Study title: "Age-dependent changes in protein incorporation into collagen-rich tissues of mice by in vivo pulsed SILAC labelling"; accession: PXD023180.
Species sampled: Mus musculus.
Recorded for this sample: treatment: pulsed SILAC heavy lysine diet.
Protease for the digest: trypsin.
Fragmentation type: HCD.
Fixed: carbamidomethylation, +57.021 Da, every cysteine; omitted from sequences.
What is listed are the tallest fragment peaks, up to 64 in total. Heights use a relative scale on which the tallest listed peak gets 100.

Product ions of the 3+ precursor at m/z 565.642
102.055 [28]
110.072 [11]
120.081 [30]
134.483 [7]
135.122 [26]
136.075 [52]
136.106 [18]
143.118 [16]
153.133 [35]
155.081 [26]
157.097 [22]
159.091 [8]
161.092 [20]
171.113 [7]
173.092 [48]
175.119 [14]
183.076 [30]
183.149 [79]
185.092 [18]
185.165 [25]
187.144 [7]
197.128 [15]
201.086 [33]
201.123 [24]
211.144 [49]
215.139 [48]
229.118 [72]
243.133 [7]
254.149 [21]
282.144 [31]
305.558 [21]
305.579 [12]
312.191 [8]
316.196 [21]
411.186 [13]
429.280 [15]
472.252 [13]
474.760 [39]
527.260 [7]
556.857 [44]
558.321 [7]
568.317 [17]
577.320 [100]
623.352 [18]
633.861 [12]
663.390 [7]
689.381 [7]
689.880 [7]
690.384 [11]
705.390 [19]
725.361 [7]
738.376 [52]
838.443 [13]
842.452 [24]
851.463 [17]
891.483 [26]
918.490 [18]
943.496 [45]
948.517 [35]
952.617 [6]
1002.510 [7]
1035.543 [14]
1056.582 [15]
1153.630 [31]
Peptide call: EAVELPLTHFELYK[Label:13C(6)]
Probability correct: 99%
Chemical formula: C74[13C]6H121N17O23
Bond coverage: 11 of 13
From protein: 26S proteasome regulatory subunit 6B (Psmc4, P54775)
Species: Mus musculus
Observed mass: 1693.904 Da
Peak annotations:
m/z 102.055: a1
m/z 110.072: imm H
m/z 120.081: imm F
m/z 135.122: y1-H2O
m/z 136.075: imm Y
m/z 136.106: y1-NH3
m/z 143.118: internal AV-CO
m/z 153.133: y1
m/z 171.113: internal AV
m/z 173.092: a2
m/z 183.076: b2-H2O
m/z 183.149: internal LP-CO
m/z 187.144: internal LT-CO
m/z 197.128: internal LT-H2O
m/z 201.086: b2
m/z 201.123: internal VE-CO
m/z 211.144: internal LP
m/z 215.139: internal LT
m/z 229.118: internal VE
m/z 243.133: internal EL
m/z 282.144: b3-H2O
m/z 312.191: internal PLT
m/z 316.196: y2
m/z 411.186: b4-H2O
m/z 429.280: y3
m/z 472.252: y7++
m/z 527.260: internal HFEL
m/z 558.321: y4
m/z 568.317: y9-H2O++
m/z 577.320: y9++
m/z 633.861: y10++
m/z 689.381: y11-H2O++
m/z 689.880: y11-H2O++ 13C
m/z 690.384: y11-H2O++ 13C2
m/z 705.390: y5
m/z 725.361: internal PLTHFE
m/z 842.452: y6
m/z 943.496: y7
m/z 1056.582: y8
m/z 1153.630: y9